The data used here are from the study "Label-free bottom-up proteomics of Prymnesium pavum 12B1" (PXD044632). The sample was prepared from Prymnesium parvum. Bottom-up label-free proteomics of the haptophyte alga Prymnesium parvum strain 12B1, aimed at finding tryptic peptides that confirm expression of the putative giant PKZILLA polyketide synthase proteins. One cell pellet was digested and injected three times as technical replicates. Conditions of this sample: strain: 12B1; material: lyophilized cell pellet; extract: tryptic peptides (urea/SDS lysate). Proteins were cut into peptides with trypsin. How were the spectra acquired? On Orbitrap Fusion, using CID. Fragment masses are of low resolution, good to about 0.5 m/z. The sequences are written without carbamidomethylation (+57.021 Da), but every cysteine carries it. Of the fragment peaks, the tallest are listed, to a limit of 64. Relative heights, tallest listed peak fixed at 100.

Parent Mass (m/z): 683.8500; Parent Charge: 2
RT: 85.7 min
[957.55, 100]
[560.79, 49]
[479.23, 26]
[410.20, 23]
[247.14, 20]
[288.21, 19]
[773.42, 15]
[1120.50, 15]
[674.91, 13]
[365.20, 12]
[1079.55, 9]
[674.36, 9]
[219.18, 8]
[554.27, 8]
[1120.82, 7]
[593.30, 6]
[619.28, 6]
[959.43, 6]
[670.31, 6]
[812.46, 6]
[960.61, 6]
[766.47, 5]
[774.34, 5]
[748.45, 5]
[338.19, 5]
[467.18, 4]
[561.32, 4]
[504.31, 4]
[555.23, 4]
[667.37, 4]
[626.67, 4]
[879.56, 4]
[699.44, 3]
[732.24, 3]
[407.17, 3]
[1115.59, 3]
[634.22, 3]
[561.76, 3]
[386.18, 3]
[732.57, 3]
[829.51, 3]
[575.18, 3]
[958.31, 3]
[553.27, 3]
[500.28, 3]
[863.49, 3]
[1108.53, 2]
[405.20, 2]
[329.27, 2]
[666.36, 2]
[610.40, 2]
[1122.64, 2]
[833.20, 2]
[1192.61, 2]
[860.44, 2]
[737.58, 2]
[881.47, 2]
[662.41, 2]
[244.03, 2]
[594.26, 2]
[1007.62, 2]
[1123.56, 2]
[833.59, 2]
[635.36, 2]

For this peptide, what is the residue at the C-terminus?
Arginine (R).

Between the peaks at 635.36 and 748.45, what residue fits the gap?
The observed gap, 113.09, agrees with the residue mass of leucine or isoleucine (L/I), 113.08.

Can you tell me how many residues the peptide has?
Its length is 11 residues.

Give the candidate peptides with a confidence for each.
VFYPQLDTDIR
Assignment confidence: confident, 99%

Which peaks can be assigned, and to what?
{"y8": 957.55, "y9 2+": 560.79, "a4 or y8 2+": 479.23, "b3": 410.20, "b2": 247.14, "y2": 288.21, "y9": 1120.50, "p-H2O 2+": 674.91, "b9": 1079.55, "a2": 219.18, "y5": 619.28, "b6": 748.45, "y4": 504.31, "y3-NH3": 386.18, "b7": 863.49, "b10": 1192.61, "y7": 860.44, "b5": 635.36}

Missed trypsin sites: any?
No missed cleavages.

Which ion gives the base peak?
Ion y8 is the peak at m/z 957.55: the last 8 residues (PQLDTDIR), charge 1+.